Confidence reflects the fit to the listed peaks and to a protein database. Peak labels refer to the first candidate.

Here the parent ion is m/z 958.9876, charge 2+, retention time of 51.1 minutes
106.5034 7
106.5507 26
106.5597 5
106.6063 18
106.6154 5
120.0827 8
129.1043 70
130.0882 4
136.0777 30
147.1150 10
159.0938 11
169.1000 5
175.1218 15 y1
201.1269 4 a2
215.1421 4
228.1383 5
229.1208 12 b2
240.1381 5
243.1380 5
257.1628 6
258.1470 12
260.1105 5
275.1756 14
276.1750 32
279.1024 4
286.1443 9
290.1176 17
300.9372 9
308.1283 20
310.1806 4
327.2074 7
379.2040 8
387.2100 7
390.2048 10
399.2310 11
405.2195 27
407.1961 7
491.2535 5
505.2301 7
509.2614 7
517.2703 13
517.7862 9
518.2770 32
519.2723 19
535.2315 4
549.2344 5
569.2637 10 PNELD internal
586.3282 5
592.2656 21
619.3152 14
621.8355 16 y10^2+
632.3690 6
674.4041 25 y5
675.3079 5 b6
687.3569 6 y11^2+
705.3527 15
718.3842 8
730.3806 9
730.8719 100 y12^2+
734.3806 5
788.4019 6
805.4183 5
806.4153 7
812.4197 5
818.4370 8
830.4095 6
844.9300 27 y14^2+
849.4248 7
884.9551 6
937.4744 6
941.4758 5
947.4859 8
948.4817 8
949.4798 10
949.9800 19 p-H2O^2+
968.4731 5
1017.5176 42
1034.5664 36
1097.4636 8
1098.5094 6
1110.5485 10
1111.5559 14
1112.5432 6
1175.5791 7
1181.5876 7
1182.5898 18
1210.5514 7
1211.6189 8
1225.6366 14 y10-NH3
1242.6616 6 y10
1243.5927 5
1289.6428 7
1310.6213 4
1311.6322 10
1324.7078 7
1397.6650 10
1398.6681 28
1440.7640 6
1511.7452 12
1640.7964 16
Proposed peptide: VEIDSMPNELDEITRR [90%]
Modifications: none | Elemental formula: C79H133N23O30S | Theoretical neutral mass: 1915.9309 Da | Intensity explained: 21% | Bonds covered: 6 of 15 | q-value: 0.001 | Protein's organism: Brochothrix thermosphacta | Precursor neutral mass: 1915.961 Da | Residues whose order the peaks leave open: V1-E2, I3-D4, P7-D11, E12-R15

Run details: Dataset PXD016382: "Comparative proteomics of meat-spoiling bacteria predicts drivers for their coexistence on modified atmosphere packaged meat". Conditions of this sample: material: bacterial cells; medium: meat simulation medium; time: exponential growth phase. Protease: trypsin. The peptide ions were fragmented by HCD; the mass spectrometer was Q Exactive HF-X.